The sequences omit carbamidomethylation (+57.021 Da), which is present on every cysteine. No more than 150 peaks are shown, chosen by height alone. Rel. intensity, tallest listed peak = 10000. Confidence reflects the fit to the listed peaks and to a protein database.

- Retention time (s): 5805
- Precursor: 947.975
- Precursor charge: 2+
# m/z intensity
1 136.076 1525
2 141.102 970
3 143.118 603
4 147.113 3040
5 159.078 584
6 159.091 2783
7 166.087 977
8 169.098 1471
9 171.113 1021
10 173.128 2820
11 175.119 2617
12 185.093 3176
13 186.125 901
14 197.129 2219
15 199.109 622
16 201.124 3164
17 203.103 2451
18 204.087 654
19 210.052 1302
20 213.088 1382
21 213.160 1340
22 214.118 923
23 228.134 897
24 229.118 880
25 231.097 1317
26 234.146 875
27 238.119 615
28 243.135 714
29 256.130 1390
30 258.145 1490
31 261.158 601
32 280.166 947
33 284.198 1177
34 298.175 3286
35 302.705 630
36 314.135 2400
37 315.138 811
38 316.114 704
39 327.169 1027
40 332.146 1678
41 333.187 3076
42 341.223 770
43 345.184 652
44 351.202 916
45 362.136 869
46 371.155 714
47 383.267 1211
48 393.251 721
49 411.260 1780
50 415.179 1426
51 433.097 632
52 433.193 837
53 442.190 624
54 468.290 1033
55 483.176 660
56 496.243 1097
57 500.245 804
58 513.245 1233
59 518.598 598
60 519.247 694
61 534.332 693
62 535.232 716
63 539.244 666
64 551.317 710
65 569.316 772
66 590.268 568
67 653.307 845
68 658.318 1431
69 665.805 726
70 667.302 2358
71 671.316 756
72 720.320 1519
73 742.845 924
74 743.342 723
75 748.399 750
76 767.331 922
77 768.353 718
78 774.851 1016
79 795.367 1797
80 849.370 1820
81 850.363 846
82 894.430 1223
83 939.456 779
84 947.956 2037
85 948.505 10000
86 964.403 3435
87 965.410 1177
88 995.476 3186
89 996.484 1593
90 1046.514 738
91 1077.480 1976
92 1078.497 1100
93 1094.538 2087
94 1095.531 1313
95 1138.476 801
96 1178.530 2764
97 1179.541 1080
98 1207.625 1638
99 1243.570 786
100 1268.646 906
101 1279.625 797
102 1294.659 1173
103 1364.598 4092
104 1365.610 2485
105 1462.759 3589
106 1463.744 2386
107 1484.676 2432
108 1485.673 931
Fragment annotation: {"1462.759": "y14", "995.476": "y9", "185.093": "b2-H2O", "147.113": "y1", "203.103": "b2", "314.135": "b3-H2O", "667.302": "y6", "1094.538": "y10", "795.367": "y7", "332.146": "b3", "1207.625": "y11", "996.484": "y9 isotope", "136.076": "imm(Y)", "258.145": "y2-H2O", "415.179": "b4-H2O", "256.130": "internal PAS", "894.430": "y8", "1294.659": "y12", "496.243": "y4", "1268.646": "b13-NH3", "433.193": "b4", "315.138": "b3-H2O isotope", "939.456": "p-NH3^2+", "238.119": "internal PAS-H2O"}
Peptide call: TTETPASLVTVQGNYGEK
ID confidence: 0.99
Calculated monoisotopic mass: 1893.9320 Da; Intensity explained: 27%; Species: Caenorhabditis elegans; Precursor neutral mass: 1893.935 Da; Order not shown by the fragments: P5-A6, G13-N14, Y15-E17
Apparently also in the isolation window: SLGSWGETIDESNADSAR/2 at m/z 947.93, with y1 175.119, b2 201.124, y3 333.187, y8 849.370, y9 964.403, y10 1077.480, y11 1178.530, y13 1364.598

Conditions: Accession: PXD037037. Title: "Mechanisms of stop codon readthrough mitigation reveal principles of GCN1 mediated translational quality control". Species listed for the study: Caenorhabditis elegans and Homo sapiens. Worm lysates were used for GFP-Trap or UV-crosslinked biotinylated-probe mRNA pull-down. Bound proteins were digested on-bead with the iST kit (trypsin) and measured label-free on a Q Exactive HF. Digestion protease: trypsin. Spectra from Q Exactive HF, fragmentation method HCD.